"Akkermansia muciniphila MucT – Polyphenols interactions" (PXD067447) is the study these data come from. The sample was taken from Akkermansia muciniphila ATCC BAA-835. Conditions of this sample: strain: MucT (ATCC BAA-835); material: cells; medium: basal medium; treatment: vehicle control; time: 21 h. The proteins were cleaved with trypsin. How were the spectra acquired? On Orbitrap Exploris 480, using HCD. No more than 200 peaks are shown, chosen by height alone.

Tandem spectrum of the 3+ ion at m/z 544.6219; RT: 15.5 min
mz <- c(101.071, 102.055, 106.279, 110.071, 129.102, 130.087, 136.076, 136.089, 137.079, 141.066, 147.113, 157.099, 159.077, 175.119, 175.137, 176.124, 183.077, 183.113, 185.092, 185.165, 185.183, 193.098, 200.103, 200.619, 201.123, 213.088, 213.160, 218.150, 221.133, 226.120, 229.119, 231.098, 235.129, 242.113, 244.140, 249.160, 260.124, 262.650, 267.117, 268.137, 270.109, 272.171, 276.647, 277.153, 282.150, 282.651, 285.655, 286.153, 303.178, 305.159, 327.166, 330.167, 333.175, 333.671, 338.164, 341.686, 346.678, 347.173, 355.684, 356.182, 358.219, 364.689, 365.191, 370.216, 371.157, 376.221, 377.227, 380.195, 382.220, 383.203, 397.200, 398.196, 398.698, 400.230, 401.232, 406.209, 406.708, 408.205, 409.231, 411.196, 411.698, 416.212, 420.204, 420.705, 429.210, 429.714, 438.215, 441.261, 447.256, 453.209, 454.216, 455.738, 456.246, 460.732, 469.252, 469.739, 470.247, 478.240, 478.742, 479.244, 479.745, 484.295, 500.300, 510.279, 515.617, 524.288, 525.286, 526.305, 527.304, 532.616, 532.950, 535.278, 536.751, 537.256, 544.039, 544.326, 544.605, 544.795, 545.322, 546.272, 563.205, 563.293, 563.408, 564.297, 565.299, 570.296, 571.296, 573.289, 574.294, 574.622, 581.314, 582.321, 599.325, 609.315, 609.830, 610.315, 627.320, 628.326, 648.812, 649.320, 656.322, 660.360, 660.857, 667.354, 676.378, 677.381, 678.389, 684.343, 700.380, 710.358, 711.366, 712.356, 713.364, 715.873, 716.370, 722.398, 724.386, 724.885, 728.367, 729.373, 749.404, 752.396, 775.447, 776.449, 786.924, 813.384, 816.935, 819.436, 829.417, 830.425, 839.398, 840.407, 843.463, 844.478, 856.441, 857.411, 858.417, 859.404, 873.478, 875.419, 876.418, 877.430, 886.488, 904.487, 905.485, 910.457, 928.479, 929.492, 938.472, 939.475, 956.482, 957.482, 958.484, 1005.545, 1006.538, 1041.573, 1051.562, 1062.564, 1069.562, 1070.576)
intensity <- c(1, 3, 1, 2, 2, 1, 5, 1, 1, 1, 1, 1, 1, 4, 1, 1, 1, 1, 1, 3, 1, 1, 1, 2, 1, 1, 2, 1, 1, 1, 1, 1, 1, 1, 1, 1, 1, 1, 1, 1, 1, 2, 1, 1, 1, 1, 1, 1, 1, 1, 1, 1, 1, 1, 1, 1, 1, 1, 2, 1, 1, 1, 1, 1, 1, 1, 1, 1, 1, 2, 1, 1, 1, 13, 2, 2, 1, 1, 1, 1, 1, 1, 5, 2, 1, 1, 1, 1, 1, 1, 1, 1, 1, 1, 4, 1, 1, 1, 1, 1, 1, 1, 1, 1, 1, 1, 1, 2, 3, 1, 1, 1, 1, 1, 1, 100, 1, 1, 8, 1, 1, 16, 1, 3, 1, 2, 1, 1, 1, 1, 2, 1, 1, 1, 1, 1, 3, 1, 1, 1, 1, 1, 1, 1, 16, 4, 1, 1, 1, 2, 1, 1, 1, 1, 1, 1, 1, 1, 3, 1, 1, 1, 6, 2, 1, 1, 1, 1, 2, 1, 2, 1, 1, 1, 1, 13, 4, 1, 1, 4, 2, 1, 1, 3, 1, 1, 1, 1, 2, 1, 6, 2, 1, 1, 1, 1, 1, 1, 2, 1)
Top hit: RSPQTGTEVIYPQR - 0.99
Formula: C70H114N22O23; Error: +0.7 ppm; Matched intensity: 50%; Protein: Peptidase S11 D-alanyl-D-alanine carboxypeptidase 1 (Amuc_1480, B2UL29); Position in protein: 256-269; Protein's organism: Akkermansia muciniphila; Measured neutral mass: 1630.844 Da
Explained peaks:
ion	m/z
y1	175.119
y2	303.178
y3	400.230
y3++	200.619
y4	563.293
y4++	282.150
y5	676.378
y6	775.447
y7	904.487
y8	1005.545
y9	1062.564
b2	244.140
b4	469.252
b4++	235.129
b5	570.296
b5++	285.655
b6	627.320
b7	728.367
b7++	364.689
b8	857.411
b8++	429.210
b9	956.482
b9++	478.742
b10	1069.562
y2-NH3	286.153
y3-H2O	382.220
y3-NH3	383.203
y4-NH3	546.272
b5-H2O++	276.647
b6-H2O	609.315
b6-H2O++	305.159
b7-H2O	710.358
b7-H2O++	355.684
b8-H2O	839.398
b8-H2O++	420.204
b9-H2O	938.472
b9-H2O++	469.739
b10-H2O	1051.562
a6	599.325
a8	829.417
a9	928.479
a10	1041.573
int(TG-H2O)	141.066
int(TG)	159.077
int(SP)	185.092
int(VI-CO)	185.165
int(EV-CO)	201.123
int(TE-H2O)	213.088
int(VI)	213.160
int(PQ)	226.120
int(EV)	229.119
int(TE)	231.098
int(TGT-H2O)	242.113
int(IY-CO)	249.160
int(TGT)	260.124
int(IY)	277.153
int(PQT)	327.166
int(TEV)	330.167
int(VIY)	376.221
imm Q	101.071
imm E	102.055
imm Y	136.076
imm Y iso1	137.079
y1 iso1	176.124
y4++ iso1	282.651
b7-H2O++ iso1	356.182
b7++ iso1	365.191
int(VIY) iso1	377.227
y3 iso1	401.232
b8-H2O++ iso1	420.705
b8++ iso1	429.714
y4 iso1	564.297
y4 iso2	565.299
b5 iso1	571.296
b6-H2O iso1	610.315
b6 iso1	628.326
y5 iso1	677.381
y5 iso2	678.389
b7-H2O iso1	711.366
b7 iso1	729.373
y6 iso1	776.449
a8 iso1	830.425
b8-H2O iso1	840.407
b8 iso1	858.417
y7 iso1	905.485
b9-H2O iso1	939.475
b9 iso1	957.482
b9 iso2	958.484